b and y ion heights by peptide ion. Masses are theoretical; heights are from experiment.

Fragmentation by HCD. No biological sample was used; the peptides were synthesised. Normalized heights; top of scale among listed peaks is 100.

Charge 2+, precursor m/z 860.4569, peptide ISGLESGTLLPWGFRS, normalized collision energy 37
    201.123 | 8 "b2"
    258.145 | 25 "b3"
    262.151 | 4 "y2"
    371.229 | 4 "b4"
    409.219 | 3 "y3"
    466.241 | 10 "y4"
    500.271 | 3 "b5"
    644.325 | 5 "b7"
    652.320 | 5 "y5"
    745.373 | 2 "b8"
    749.373 | 100 "y6"
    858.457 | 1 "b9"
    862.457 | 25 "y7"
    975.541 | 16 "y8"
    1076.589 | 11 "y9"
    1133.610 | 27 "y10"
    1220.642 | 38 "y11"
    1349.685 | 22 "y12"
    1462.769 | 1 "y13"
    1519.790 | 3 "y14"
    1606.822 | 2 "y15"

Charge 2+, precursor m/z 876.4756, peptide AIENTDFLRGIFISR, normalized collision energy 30
    175.119 | 27 "y1"
    185.128 | 10 "b2"
    262.151 | 7 "y2"
    314.171 | 2 "b3"
    522.303 | 8 "y4"
    554.835 | 100 "y9 2+"
    612.348 | 2 "y10 2+"
    644.289 | 2 "b6"
    662.872 | 2 "y11 2+"
    689.362 | 2 "b12 2+"
    692.409 | 15 "y6"
    719.894 | 39 "y12 2+"
    784.415 | 7 "y13 2+"
    1060.542 | 7 "b9"
    1230.648 | 9 "b11"
    1377.716 | 7 "b12"
    1577.832 | 7 "b14"

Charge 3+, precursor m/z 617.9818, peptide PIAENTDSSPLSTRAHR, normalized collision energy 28
    175.119 | 5 "y1"
    211.144 | 17 "b2"
    282.181 | 7 "b3"
    312.178 | 1 "y2"
    411.224 | 4 "b4"
    469.270 | 1 "y8 2+"
    512.786 | 1 "y9 2+"
    525.267 | 1 "b5"
    556.302 | 14 "y10 2+"
    613.815 | 8 "y11 2+"
    626.314 | 1 "b6"
    664.339 | 10 "y12 2+"
    721.361 | 21 "y13 2+"
    741.341 | 1 "b7"
    785.882 | 20 "y14 2+"
    821.401 | 100 "y15 2+"
    839.413 | 2 "b16 2+"
    877.943 | 14 "y16 2+"

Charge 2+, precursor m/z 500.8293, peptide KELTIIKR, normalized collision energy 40
    175.119 | 100 "y1"
    258.145 | 7 "b2"
    303.214 | 7 "y2"
    315.719 | 2 "y5 2+"
    371.229 | 6 "b3"
    416.298 | 13 "y3"
    472.277 | 4 "b4"
    529.382 | 13 "y4"
    630.430 | 38 "y5"
    743.514 | 63 "y6"
    872.556 | 56 "y7"

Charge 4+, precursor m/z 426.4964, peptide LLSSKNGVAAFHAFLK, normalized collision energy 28
    147.113 | 15 "y1"
    227.175 | 17 "b2"
    260.197 | 7 "y2"
    308.184 | 10 "y5 2+"
    381.719 | 9 "y6 2+"
    400.237 | 2 "b8 2+"
    401.239 | 2 "b4"
    407.265 | 5 "y3"
    417.237 | 7 "y7 2+"
    434.915 | 12 "y12 3+"
    452.756 | 16 "y8 2+"
    463.926 | 9 "y13 3+"
    478.302 | 11 "y4"
    492.937 | 100 "y14 3+"
    530.631 | 30 "y15 3+"
    530.801 | 7 "y10 2+"
    587.822 | 8 "y11 2+"
    615.361 | 18 "y5"
    651.870 | 9 "y12 2+"
    695.385 | 6 "y13 2+"
    738.902 | 8 "y14 2+"
    762.430 | 11 "y6"
    833.467 | 11 "y7"
    904.504 | 15 "y8"
    1174.637 | 2 "y11"

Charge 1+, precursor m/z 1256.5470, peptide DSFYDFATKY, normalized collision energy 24
    310.176 | 26 "y2"
    350.135 | 13 "b3"
    411.224 | 39 "y3"
    482.261 | 56 "y4"
    513.198 | 22 "b4"
    628.225 | 38 "b5"
    629.329 | 82 "y5"
    744.356 | 34 "y6"
    775.293 | 54 "b6"
    846.330 | 93 "b7"
    907.420 | 19 "y7"
    947.378 | 100 "b8"
    1054.488 | 9 "y8"
    1075.473 | 32 "b9"
    1141.520 | 42 "y9"

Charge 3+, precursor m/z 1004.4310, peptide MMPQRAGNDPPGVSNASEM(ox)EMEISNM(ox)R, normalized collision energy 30
    175.119 | 6 "y1"
    263.088 | 7 "b2"
    436.197 | 5 "y3"
    523.229 | 35 "y4"
    636.313 | 19 "y5"
    644.301 | 5 "b5"
    676.316 | 5 "b13 2+"
    765.356 | 15 "y6"
    886.402 | 14 "b8"
    896.396 | 23 "y7"
    1001.429 | 100 "b9"
    1005.932 | 56 "y18 2+"
    1025.439 | 17 "y8"
    1098.482 | 13 "b10"
    1172.474 | 7 "y9"
    1301.517 | 6 "y10"
    1388.549 | 10 "y11"

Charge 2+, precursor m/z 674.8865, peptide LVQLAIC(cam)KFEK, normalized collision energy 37
    147.113 | 100 "y1"
    213.160 | 69 "b2"
    276.155 | 24 "y2"
    341.218 | 76 "b3"
    423.224 | 25 "y3"
    551.319 | 34 "y4"
    711.349 | 66 "y5"
    824.433 | 50 "y6"
    895.471 | 96 "y7"
    1008.555 | 56 "y8"

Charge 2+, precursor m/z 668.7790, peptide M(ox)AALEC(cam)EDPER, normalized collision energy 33
    175.119 | 15 "y1"
    219.080 | 83 "b2"
    290.117 | 57 "b3"
    304.162 | 1 "y2"
    401.214 | 100 "y3"
    403.201 | 6 "b4"
    467.682 | 1 "y7 2+"
    516.241 | 13 "y4"
    524.224 | 1 "y8 2+"
    532.244 | 3 "b5"
    645.284 | 9 "y5"
    692.274 | 1 "b6"
    805.315 | 40 "y6"
    934.357 | 50 "y7"
    936.344 | 1 "b8"
    1047.441 | 49 "y8"
    1118.478 | 38 "y9"
    1189.515 | 9 "y10"

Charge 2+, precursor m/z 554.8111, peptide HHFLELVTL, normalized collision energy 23
    132.102 | 9 "y1"
    233.150 | 100 "y2"
    275.125 | 5 "b2"
    332.218 | 5 "y3"
    332.664 | 3 "b5 2+"
    389.206 | 28 "b6 2+"
    422.194 | 2 "b3"
    438.740 | 33 "b7 2+"
    445.302 | 1 "y4"
    489.264 | 53 "b8 2+"
    535.278 | 4 "b4"
    574.345 | 1 "y5"
    664.320 | 17 "b5"
    777.404 | 52 "b6"
    876.473 | 99 "b7"
    977.520 | 8 "b8"

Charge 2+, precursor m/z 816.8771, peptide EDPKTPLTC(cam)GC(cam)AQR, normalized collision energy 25
    175.119 | 1 "y1"
    245.077 | 1 "b2"
    470.225 | 3 "b4"
    531.745 | 2 "y9 2+"
    571.272 | 10 "b5"
    582.268 | 3 "y10 2+"
    591.267 | 1 "y5"
    694.842 | 100 "y12 2+"
    751.297 | 3 "y6"
    752.356 | 2 "y13 2+"
    852.345 | 1 "y7"
    1062.482 | 36 "y9"
    1163.530 | 10 "y10"